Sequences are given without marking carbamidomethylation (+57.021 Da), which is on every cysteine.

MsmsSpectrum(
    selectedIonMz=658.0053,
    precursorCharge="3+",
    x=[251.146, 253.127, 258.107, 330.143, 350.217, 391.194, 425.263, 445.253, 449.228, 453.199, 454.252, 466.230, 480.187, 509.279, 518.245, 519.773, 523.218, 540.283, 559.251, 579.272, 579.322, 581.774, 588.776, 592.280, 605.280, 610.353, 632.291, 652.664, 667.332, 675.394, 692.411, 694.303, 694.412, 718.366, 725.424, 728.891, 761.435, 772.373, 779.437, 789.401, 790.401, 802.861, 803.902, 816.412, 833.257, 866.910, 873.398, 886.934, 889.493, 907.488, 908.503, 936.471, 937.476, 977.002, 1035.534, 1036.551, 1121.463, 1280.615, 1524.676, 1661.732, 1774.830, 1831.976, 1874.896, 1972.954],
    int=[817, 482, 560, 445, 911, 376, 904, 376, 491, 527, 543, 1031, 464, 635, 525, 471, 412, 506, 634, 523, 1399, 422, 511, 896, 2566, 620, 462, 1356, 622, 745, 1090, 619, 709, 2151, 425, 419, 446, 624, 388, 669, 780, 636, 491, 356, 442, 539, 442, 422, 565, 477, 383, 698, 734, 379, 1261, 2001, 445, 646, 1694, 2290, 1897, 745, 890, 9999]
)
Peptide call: HVIQTLSQEFALSQHPH 0.99
Chemical formula: C88H134N26O26 | Calculated monoisotopic mass: 1970.9963 Da | Backbone bonds with an ion: 11 of 16 | Source protein: Protein VAC14 homolog (VAC14, Q08AM6) | Residues: 51-67 | Species: Homo sapiens | Observed mass: 1970.994 Da | Stretches of unproven order: H1-I3, Q4-T5, Q14-H15, P16-H17
Marked peaks: 253.127 [y2] | 350.217 [b3] | 445.253 [b8-18^2] | 454.252 [b8^2] | 518.245 [y4] | 579.322 [b5] | 588.776 [y10-17^2] | 605.280 [y5] | 632.291 [y11-17^2] | 675.394 [b6-17] | 692.411 [b6] | 718.366 [y6] | 761.435 [b7-18] | 772.373 [y7-17] | 779.437 [b7] | 789.401 [y7] | 889.493 [b8-18] | 907.488 [b8] | 936.471 [y8] | 937.476 [y8+i] | 1036.551 [b9] | 1280.615 [y11]

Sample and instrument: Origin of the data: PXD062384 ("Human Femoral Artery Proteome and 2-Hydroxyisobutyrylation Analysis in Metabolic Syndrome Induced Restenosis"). The specimen is from Homo sapiens. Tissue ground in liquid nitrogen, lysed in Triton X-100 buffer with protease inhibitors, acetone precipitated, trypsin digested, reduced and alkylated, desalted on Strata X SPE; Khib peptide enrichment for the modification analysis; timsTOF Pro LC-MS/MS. The protein sample was treated with trypsin for digestion. The measurements were made on timsTOF Pro. The software merged each recognised isotope cluster into one peak at charge 1.